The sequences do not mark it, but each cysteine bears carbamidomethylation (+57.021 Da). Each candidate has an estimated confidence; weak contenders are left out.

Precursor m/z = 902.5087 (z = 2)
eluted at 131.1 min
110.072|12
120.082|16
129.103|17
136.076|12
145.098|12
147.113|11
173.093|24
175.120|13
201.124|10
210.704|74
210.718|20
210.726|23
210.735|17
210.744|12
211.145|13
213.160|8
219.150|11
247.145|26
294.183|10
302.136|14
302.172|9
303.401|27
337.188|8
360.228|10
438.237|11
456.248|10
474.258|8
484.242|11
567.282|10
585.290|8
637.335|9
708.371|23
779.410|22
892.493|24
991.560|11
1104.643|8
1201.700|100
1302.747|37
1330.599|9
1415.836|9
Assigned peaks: {"1201.700": "y11", "1302.747": "y12", "892.493": "y8", "173.093": "b2", "708.371": "y6", "779.410": "y7", "129.103": "y1-H2O", "120.082": "Imm-F", "302.136": "b3", "211.145": "PL internal", "145.098": "a2", "147.113": "y1", "438.237": "y8-NH3²⁺", "484.242": "b5-H2O", "991.560": "y9", "201.124": "SL internal", "294.183": "y2", "1415.836": "y13", "302.172": "SLT internal", "637.335": "y5", "1104.643": "y10", "213.160": "LV internal", "585.290": "b6-H2O"}
Plausible peptides: {"TAESLTPLVLAAQSQFK": "good, 90%"}
Mods: none
Formula: C81H134N20O26
Calculated monoisotopic mass: 1802.9778 Da
Precursor error: +13.9 ppm
From protein: LD07532p (wal, Q7KLW5)
Organism: Drosophila melanogaster
Measured neutral mass: 1803.003 Da

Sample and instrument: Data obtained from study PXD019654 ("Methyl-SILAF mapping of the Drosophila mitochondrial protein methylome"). The biological source of the sample is Drosophila melanogaster. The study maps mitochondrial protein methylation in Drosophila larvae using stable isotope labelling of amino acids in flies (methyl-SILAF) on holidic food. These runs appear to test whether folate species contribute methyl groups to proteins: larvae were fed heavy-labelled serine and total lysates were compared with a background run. The peptides result from digestion with trypsin. The fragments were produced by HCD.